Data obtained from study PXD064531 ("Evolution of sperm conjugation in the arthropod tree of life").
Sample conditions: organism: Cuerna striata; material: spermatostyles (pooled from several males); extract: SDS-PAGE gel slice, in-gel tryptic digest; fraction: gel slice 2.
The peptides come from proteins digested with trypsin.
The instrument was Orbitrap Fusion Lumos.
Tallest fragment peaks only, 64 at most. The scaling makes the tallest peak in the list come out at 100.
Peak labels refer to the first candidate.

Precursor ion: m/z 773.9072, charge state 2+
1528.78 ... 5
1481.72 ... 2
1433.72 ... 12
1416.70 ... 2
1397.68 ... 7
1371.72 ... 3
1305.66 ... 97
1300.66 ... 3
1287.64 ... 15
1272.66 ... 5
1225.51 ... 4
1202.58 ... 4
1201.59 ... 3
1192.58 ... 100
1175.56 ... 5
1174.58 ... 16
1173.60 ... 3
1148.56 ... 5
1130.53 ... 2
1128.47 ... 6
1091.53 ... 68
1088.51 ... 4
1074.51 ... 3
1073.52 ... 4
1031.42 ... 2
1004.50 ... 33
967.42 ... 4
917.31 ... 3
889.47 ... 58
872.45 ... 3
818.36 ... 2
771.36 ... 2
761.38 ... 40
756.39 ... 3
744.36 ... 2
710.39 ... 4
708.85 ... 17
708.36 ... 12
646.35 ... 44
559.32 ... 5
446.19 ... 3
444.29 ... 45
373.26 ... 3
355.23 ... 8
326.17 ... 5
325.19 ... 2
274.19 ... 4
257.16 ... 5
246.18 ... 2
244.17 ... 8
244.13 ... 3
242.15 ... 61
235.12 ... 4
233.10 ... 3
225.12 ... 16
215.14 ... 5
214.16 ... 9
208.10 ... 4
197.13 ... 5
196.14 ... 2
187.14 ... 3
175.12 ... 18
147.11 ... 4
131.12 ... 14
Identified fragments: 175.12 y1, 274.19 y2, 373.26 y3, 444.29 y4, 559.32 y5, 646.35 y6, 761.38 y7, 889.47 y8, 1004.50 y9, 1091.53 y10, 1192.58 y11, 1305.66 y12, 1433.72 y13, 242.15 b2, 355.23 b3, 257.16 y2-NH3, 744.36 y7-NH3, 872.45 y8-NH3, 1073.52 y10-H2O, 1074.51 y10-NH3, 1175.56 y11-NH3, 1416.70 y13-NH3, 708.36 y13-H2O++, 708.85 y13-NH3++, 225.12 b2-NH3, 214.16 a2, 187.14 int(LT-CO), 197.13 int(LT-H2O), 215.14 int(LT), 244.13 int(DK), 446.19 int(SDKD)
Likeliest peptide: IQLTSDKDSDAVVR
Match confidence: near certain
Formula: C64H111N19O25
Calculated mass: 1545.7999 Da
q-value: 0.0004
Observed mass: 1545.800 Da
Termini: one end was not made by the enzyme